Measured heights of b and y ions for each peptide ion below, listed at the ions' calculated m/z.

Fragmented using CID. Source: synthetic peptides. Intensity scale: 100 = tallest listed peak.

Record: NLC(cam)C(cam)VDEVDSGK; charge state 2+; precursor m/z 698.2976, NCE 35
    204.134|1 [y2]
    228.134|5 [b2]
    291.166|8 [y3]
    375.169|1 [y7²⁺]
    388.165|15 [b3]
    406.193|19 [y4]
    504.719|3 [y9²⁺]
    505.262|9 [y5]
    548.196|7 [b4]
    584.734|100 [y10²⁺]
    634.304|21 [y6]
    641.276|15 [y11²⁺]
    647.264|11 [b5]
    749.331|37 [y7]
    762.291|6 [b6]
    848.400|18 [y8]
    891.333|5 [b7]
    990.402|10 [b8]
    1008.430|42 [y9]
    1105.429|5 [b9]
    1168.461|52 [y10]
    1192.461|3 [b10]
    1249.482|8 [b11]

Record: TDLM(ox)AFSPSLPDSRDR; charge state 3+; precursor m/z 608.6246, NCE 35
    175.119|1 [y1]
    217.082|2 [b2]
    223.627|1 [y3²⁺]
    267.143|2 [y4²⁺]
    290.146|1 [y2]
    324.657|1 [y5²⁺]
    330.166|5 [b3]
    373.183|3 [y6²⁺]
    429.725|1 [y7²⁺]
    446.247|1 [y3]
    473.241|1 [y8²⁺]
    477.201|10 [b4]
    521.767|17 [y9²⁺]
    533.279|2 [y4]
    548.238|9 [b5]
    565.283|39 [y10²⁺]
    638.818|64 [y11²⁺]
    648.306|1 [y5]
    674.336|100 [y12²⁺]
    695.307|6 [b6]
    745.359|1 [y6]
    747.854|75 [y13²⁺]
    767.864|1 [b14²⁺]
    782.339|3 [b7]
    804.396|28 [y14²⁺]
    825.377|1 [b15²⁺]
    858.443|1 [y7]
    861.909|4 [y15²⁺]
    879.392|1 [b8]
    945.475|1 [y8]
    966.424|1 [b9]
    1042.528|1 [y9]
    1079.508|1 [b10]
    1129.560|1 [y10]
    1176.561|1 [b11]
    1291.588|1 [b12]

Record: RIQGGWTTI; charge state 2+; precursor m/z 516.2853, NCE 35
    228.140|1 [b4²⁺]
    233.150|56 [y2]
    270.192|8 [b2]
    334.197|38 [y3]
    349.690|2 [b6²⁺]
    398.251|33 [b3]
    400.214|7 [b7²⁺]
    450.738|77 [b8²⁺]
    455.272|6 [b4]
    512.294|2 [b5]
    577.298|2 [y5]
    634.320|19 [y6]
    698.373|86 [b6]
    762.378|7 [y7]
    799.421|100 [b7]
    875.462|1 [y8]
    900.469|69 [b8]

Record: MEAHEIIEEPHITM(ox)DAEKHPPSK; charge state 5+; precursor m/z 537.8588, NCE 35
    166.102|3 [y3²⁺]
    214.629|9 [y4²⁺]
    231.806|1 [y6³⁺]
    234.145|12 [y2]
    235.097|26 [b4²⁺]
    261.090|28 [b2]
    283.158|10 [y5²⁺]
    298.500|4 [y8³⁺]
    299.618|9 [b5²⁺]
    331.198|6 [y3]
    332.127|17 [b3]
    347.206|14 [y6²⁺]
    356.160|20 [b6²⁺]
    385.854|3 [y10³⁺]
    419.536|10 [y11³⁺]
    428.250|43 [y4]
    439.536|18 [b11³⁺]
    447.246|53 [y8²⁺]
    457.231|20 [y12³⁺]
    502.917|47 [y13³⁺]
    541.745|3 [b9²⁺]
    559.925|3 [b14³⁺]
    565.309|26 [y5]
    578.277|23 [y10²⁺]
    578.282|23 [y15³⁺]
    590.271|27 [b10²⁺]
    598.229|24 [b5]
    598.268|24 [b15³⁺]
    621.297|65 [y16³⁺]
    628.801|47 [y11²⁺]
    658.801|88 [b11²⁺]
    658.991|88 [y17³⁺]
    664.961|9 [b17³⁺]
    685.343|100 [y12²⁺]
    693.404|24 [y6]
    707.659|4 [b18³⁺]
    711.313|28 [b6]
    715.343|3 [b12²⁺]
    739.700|9 [y19³⁺]
    753.345|13 [b19³⁺]
    753.872|13 [y13²⁺]
    765.867|6 [b13²⁺]
    785.386|3 [y20³⁺]
    785.696|3 [b20³⁺]
    802.398|6 [y14²⁺]
    822.447|15 [y7]
    824.397|13 [b7]
    839.384|1 [b14²⁺]
    852.080|3 [y22³⁺]
    866.920|6 [y15²⁺]
    893.484|4 [y8]
    896.898|23 [b15²⁺]
    931.441|9 [y16²⁺]
    932.416|4 [b16²⁺]
    953.440|14 [b8]
    996.938|1 [b17²⁺]
    1060.985|1 [b18²⁺]
    1082.482|2 [b9]
    1256.594|1 [y11]